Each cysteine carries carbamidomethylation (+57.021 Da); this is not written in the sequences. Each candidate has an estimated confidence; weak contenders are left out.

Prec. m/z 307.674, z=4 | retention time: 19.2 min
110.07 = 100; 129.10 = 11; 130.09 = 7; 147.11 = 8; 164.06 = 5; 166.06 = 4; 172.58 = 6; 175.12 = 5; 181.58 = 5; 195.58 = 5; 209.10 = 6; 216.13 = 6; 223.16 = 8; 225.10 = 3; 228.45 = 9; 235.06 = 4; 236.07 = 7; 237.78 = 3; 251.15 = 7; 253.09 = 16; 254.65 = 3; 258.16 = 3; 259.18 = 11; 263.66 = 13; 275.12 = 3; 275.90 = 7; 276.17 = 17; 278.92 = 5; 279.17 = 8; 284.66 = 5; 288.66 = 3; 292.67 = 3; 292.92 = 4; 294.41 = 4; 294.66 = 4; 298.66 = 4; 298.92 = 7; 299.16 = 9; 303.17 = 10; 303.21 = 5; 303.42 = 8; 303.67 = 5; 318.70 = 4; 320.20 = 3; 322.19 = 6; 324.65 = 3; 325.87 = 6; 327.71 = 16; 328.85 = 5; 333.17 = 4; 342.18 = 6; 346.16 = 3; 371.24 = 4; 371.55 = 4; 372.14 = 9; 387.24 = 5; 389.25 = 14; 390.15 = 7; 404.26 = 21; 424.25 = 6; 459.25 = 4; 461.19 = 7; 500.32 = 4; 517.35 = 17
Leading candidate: DHHALHLTRK
Chance of being right: 0.99
Cleavages seen: 9 of 9; Taxon: Homo sapiens; Precursor neutral mass: 1226.667 Da; Order not fixed by the main ion series: none
Peaks accounted for: 110.07 imm. H; 129.10 y(1)-H2O; 130.09 y(1)-NH3; 147.11 y(1); 195.58 b(3)++; 209.10 HA internal; 223.16 LH-CO internal; 225.10 a(2); 237.78 b(6)+++; 251.15 LH internal; 253.09 b(2); 258.16 TR internal; 259.18 y(4)++; 275.12 HH internal; 278.92 y(9)++++; 303.17 parent-H2O++++; 303.21 y(2); 303.42 parent-NH3++++; 318.70 y(5)-H2O++; 322.19 HAL internal; 325.87 y(8)+++; 327.71 y(5)++; 346.16 HHA internal; 371.55 y(9)+++; 372.14 b(3)-H2O; 387.24 y(3)-NH3; 390.15 b(3); 404.26 y(3); 459.25 HHAL internal; 461.19 b(4); 500.32 y(4)-NH3; 517.35 y(4)

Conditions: The sample analysed here came from Homo sapiens. The sample: method: Q Exactive, LC-MS/MS. Note that fragmentation was by HCD.